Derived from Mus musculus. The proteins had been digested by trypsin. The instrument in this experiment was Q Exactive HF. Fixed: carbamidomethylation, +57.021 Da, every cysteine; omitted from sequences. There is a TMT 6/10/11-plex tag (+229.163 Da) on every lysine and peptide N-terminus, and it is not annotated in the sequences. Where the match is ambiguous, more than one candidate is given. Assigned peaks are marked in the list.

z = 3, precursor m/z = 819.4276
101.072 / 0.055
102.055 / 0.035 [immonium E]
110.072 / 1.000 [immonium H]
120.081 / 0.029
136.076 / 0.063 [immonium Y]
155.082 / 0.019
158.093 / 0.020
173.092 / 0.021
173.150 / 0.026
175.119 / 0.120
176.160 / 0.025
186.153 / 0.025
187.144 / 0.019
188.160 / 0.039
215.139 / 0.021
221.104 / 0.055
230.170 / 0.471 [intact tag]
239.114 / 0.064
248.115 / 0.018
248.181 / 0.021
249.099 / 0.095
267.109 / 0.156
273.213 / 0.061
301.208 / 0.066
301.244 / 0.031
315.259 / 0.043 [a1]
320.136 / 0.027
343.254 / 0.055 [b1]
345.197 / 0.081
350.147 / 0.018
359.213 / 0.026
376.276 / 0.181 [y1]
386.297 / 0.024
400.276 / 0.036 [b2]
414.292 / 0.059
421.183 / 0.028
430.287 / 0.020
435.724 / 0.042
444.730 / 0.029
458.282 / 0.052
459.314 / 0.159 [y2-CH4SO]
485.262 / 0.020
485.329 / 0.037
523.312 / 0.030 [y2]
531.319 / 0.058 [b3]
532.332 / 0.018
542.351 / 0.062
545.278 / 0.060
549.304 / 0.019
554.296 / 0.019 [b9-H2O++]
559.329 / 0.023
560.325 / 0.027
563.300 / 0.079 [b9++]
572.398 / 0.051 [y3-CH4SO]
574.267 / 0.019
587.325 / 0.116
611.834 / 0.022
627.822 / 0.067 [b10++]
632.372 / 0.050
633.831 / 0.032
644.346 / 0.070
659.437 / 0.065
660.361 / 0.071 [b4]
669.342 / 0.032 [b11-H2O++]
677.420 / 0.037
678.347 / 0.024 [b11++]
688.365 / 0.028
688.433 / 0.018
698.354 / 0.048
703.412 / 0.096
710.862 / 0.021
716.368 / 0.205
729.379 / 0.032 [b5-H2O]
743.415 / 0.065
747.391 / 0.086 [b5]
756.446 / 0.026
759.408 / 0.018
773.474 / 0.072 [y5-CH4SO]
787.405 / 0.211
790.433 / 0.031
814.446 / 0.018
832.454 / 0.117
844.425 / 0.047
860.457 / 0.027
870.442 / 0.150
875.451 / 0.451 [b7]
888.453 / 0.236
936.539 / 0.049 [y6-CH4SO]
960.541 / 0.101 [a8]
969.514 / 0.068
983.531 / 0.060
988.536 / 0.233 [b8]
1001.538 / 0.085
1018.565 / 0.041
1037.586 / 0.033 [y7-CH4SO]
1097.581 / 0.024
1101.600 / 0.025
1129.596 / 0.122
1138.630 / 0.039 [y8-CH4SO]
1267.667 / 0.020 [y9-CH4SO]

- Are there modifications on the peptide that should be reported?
  Yes, the following: oxidation on M17.

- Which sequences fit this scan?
  1. IGMESAGIHETTYNSIM[+15.9949]K, confident, 99%

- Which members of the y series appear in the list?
  y1 and y2.

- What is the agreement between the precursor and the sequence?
  The calculated m/z is 819.4237, so the error is +4.8 ppm.

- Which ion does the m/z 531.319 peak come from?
  m/z 531.319 corresponds to b3, i.e. the first 3 residues (IGM), charge 1+.

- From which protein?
  Actin, alpha skeletal muscle (Acta1, P68134), residues 269 to 286 (shared; other genes: 4).